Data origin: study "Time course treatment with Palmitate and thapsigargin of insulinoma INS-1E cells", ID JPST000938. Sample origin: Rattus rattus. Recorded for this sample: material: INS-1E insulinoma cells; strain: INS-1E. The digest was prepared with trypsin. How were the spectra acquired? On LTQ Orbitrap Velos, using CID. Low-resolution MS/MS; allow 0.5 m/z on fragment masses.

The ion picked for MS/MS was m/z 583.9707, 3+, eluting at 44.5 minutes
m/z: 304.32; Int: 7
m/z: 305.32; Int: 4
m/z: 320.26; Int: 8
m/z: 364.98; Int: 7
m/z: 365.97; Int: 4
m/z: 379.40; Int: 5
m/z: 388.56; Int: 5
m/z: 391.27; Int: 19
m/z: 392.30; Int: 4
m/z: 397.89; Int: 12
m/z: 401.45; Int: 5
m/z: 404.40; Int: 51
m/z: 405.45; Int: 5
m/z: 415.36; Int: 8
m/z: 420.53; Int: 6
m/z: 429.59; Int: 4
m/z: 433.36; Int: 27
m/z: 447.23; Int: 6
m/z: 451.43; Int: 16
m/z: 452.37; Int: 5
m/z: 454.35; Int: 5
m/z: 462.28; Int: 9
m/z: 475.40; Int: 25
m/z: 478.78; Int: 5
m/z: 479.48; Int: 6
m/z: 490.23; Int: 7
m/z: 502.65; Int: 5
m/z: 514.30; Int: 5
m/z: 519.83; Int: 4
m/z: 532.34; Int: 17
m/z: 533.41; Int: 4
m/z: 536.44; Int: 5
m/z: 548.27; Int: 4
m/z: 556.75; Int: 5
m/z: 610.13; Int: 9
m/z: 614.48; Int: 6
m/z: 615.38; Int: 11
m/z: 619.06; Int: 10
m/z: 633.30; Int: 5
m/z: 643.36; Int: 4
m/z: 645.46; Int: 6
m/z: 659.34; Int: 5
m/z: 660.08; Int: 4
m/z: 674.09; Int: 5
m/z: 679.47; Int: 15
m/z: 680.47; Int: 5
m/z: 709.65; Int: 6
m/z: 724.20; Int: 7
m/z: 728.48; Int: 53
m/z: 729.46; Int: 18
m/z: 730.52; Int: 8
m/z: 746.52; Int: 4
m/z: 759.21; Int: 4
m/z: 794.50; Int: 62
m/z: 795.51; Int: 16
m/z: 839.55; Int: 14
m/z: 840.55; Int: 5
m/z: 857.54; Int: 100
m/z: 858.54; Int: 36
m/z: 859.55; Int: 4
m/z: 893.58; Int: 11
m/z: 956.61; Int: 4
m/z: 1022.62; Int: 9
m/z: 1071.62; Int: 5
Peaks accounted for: 304.32 is y2 +ER | 433.36 is y3 +E | 532.34 is y4 +V | 615.38 is y5 +T[Dehydrated] | 728.48 is y6 +L | 364.98 is y6++ | 857.54 is y7 +E | 956.61 is y8 +V | 1071.62 is y9 +D | 536.44 is y9++ | 674.09 is y12++ +AGM[Oxidation] | 404.40 is b1 +[iTRAQ8plex]-V | 475.40 is b2 +A | 679.47 is b4 +GM[Oxidation] | 794.50 is b5 +D | 397.89 is b5++ | 893.58 is b6 +V | 1022.62 is b7 +E | 415.36 is y3-H2O | 839.55 is y7-H2O | 610.13 is b9++ or y10++ | 405.45 is b1 isotope | 533.41 is y4 isotope | 680.47 is b4 isotope | 729.46 is y6 isotope | 795.51 is b5 isotope | 858.54 is y7 isotope
Likeliest peptide: [iTRAQ8plex]-VAGM[Oxidation]DVELT[Dehydrated]VEER (prob. 0.45); or [iTRAQ8plex]-VAGM[Oxidation]DVE[Dehydrated]LTVEER (prob. 0.30); or [iTRAQ8plex]-VAGM[Oxidation]DVELTVE[Dehydrated]ER (prob. 0.05)